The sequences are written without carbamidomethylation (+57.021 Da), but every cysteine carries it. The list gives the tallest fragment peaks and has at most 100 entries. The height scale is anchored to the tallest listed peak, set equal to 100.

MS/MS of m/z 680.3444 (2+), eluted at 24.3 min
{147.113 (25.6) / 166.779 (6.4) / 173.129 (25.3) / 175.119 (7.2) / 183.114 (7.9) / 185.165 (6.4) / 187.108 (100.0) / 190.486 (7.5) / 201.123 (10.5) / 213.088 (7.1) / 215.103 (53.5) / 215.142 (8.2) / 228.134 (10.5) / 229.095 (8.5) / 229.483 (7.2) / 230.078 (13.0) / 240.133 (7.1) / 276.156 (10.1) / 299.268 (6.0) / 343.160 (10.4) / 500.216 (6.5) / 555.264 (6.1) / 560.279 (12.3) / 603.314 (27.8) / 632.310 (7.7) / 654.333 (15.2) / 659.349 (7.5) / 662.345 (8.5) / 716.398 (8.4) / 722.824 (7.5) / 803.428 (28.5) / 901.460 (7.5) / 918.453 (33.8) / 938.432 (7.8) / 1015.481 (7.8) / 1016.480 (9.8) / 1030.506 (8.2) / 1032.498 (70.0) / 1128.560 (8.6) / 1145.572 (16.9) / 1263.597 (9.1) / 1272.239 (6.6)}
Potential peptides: {"DVINDSINNVEK": 0.99}
Modified residues: none; Monoisotopic mass: 1358.6678 Da; Intensity explained: 74%; Bond coverage: 8 of 11; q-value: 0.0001; Measured neutral mass: 1358.674 Da
Marked peaks:
* 147.113 = y1
* 173.129 = int. SI-CO
* 183.114 = int. SI-H2O
* 187.108 = a2
* 201.123 = int. SI
* 215.103 = b2
* 228.134 = int. IN
* 229.095 = int. NN
* 230.078 = int. ND
* 276.156 = y2
* 343.160 = int. IND
* 603.314 = y5
* 716.398 = y6
* 803.428 = y7
* 918.453 = y8
* 1015.481 = y9-NH3
* 1016.480 = y9-NH3 M+1
* 1032.498 = y9
* 1128.560 = y10-NH3
* 1145.572 = y10

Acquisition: Conditions of this sample: organism: Plasmodium falciparum; strain: NF54; extract: streptavidin pull-down of biotinylated proteins; method: nanoLC-MS/MS Orbitrap Exploris 480 DDA positive mode. Digest: trypsin. Fragmentation: HCD.